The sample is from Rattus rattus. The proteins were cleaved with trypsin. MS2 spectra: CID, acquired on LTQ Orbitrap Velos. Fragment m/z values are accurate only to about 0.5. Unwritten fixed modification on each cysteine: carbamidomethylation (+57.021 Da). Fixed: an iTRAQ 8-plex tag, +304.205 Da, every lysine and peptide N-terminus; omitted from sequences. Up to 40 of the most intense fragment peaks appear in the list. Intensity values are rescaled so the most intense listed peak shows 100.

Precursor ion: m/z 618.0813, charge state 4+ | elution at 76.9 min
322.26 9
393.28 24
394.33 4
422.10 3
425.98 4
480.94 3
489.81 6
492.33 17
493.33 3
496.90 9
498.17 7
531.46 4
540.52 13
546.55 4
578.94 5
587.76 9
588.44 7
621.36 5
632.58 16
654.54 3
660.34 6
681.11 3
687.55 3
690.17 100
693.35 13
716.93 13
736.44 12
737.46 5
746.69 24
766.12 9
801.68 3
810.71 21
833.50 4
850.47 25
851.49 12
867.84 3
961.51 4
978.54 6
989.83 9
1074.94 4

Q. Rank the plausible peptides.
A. {"GRVFEVSLADLQNDEVAFR": "99%"}

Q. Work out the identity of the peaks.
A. 322.26 is y2; 393.28 is y3; 394.33 is y3 iso1; 425.98 is y7++; 489.81 is y8++; 492.33 is y4; 493.33 is y4 iso1; 496.90 is b6++; 540.52 is b7++; 546.55 is y9++; 621.36 is y5; 632.58 is b9++; 681.11 is b10-H2O++; 690.17 is b10++; 736.44 is y6; 746.69 is b11++; 801.68 is b12-H2O++; 810.71 is b12++; 833.50 is y7-NH3; 850.47 is y7; 851.49 is y7 iso1; 961.51 is y8-NH3; 978.54 is y8; 989.83 is b15++

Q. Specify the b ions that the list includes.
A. b6, b7, b9, b10, b11, b12 and b15.

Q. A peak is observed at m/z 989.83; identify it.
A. Peak at m/z 989.83, assigned b15++: the first 15 residues (GRVFEVSLADLQNDE), charge 2+.